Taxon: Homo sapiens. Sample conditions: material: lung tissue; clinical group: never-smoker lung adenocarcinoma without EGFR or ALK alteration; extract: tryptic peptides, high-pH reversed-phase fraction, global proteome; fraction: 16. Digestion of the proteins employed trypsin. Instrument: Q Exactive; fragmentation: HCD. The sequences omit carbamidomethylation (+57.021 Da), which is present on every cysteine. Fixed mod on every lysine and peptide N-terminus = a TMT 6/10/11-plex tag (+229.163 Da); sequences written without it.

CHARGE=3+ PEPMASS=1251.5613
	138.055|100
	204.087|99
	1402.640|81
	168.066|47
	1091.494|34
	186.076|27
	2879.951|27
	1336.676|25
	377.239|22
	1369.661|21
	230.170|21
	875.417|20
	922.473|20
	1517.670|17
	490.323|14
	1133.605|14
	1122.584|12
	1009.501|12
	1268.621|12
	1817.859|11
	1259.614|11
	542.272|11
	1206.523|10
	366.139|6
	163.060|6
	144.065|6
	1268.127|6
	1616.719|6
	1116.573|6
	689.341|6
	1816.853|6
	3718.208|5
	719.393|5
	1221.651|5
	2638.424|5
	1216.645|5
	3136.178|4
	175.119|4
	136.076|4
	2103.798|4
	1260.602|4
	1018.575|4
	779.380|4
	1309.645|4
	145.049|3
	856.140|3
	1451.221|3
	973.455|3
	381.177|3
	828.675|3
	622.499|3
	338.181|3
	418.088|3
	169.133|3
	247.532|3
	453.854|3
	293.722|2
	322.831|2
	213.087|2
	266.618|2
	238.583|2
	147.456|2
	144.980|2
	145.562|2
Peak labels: Imm-Y (136.08); HexNAc fragment (138.06); HexNAc fragment (144.07); HexNAc-2H2O (168.07); y1 (175.12); HexNAc-H2O (186.08); HexNAc (204.09); int(DP) (213.09); intact tag (230.17); y2 (338.18); HexHexNAc (366.14); b1 (377.24); b2 (490.32); y4 (542.27); y5 (689.34); b4 (719.39); y6 (875.42); b7 (1018.58); y8 (1091.49); b8-NH3 (1116.57); b8 (1133.61); y9 (1206.52); Y0++ (1268.13); Y0++ isotope (1268.62); Y1++ (1369.66); y11 (1402.64); y12 (1517.67); y15 (1816.85); y15 isotope (1817.86)
Peptide: FLN(+1216.42)DSIVDPVDSEWFGFYR picked at isotope +1 [0.90]
PTMs: an N-glycan of composition HexNAc2Hex5 on N3
Formula: C163[13C]4H244N27[15N]O69
Calculated mass: 3750.6549 Da
Protein match: Palmitoyl-protein thioesterase 1 (PPT1, P50897)
Protein positions: 230-248
Order not fixed by the main ion series: N3-D4, S5-V7, P9-V10, S12-E13, G16-F17